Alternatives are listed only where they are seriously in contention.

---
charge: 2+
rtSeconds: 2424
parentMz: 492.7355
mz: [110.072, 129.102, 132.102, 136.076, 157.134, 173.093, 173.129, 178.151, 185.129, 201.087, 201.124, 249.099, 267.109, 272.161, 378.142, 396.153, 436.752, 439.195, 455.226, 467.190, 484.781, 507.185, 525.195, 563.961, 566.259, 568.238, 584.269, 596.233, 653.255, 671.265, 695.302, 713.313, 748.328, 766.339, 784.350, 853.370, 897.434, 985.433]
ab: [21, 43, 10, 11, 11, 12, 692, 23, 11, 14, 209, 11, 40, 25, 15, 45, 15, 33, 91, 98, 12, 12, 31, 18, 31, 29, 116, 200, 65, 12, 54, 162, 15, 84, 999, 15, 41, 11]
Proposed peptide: SLAEEHEGL
Confidence: 99%
Lower-ranked matches: none close
PTMs: none
Chemical formula: C41H65N11O17
Monoisotopic mass: 983.4560 Da
Precursor mass error: +0.5 ppm
Intensity explained: 85%
Protein match: Cleavage and polyadenylation specificity factor subunit 1 (CPSF1, Q10570)
Residues: 168-176
Precursor neutral mass: 983.456 Da
Stretches of unproven order: H6-G8
Annotated peaks: y7 at 784.350 | a2 at 173.129 | b2 at 201.124 | y6 at 713.313 | y5 at 584.269 | int. AEEH at 467.190 | y4 at 455.226 | y7-H2O at 766.339 | y6-H2O at 695.302 | int. EEH at 396.153 | y8 at 897.434 | int. EH at 267.109 | y5-H2O at 566.259 | int. EEHE at 525.195 | b3 at 272.161 | Imm-H at 110.072 | int. EEH-H2O at 378.142 | b8 at 853.370 | int. AE at 201.087 | int. AE-CO at 173.093 | int. LA at 185.129 | int. LA-CO at 157.134 | int. EH-H2O at 249.099 | y1 at 132.102

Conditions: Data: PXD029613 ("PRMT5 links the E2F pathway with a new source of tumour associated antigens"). The sample derives from Homo sapiens. The sample: strain: HCT116; material: colon cancer cells. Take into account that no protease digestion was applied to these peptides. The mass spectrometer used for acquisition was Orbitrap Fusion Lumos.